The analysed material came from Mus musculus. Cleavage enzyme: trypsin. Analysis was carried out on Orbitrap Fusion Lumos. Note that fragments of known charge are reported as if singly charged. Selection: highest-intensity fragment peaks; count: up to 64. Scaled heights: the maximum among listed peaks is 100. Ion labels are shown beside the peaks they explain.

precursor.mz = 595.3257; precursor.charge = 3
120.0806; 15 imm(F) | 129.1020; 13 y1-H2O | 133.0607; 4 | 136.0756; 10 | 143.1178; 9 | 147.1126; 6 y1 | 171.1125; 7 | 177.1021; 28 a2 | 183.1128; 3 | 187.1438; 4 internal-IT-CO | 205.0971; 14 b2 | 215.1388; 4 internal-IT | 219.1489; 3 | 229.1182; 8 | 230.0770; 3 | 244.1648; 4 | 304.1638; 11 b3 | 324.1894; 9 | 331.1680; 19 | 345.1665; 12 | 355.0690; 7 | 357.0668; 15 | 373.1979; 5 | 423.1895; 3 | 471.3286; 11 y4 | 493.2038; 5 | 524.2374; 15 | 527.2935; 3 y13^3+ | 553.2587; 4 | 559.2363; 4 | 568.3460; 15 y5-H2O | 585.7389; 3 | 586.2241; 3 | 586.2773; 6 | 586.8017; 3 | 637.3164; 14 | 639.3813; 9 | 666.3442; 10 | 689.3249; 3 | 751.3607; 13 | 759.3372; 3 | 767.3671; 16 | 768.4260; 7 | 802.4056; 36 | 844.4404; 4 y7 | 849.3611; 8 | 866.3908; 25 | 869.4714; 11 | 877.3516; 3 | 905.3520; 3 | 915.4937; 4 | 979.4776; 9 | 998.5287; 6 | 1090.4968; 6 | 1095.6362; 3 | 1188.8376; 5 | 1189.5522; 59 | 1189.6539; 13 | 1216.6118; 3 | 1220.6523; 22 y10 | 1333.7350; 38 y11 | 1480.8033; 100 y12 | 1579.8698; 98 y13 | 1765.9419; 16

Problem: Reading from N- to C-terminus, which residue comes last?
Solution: Lysine, written K.

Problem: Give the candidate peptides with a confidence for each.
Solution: GFVFITFKEEDPVKK
Assignment confidence: 0.99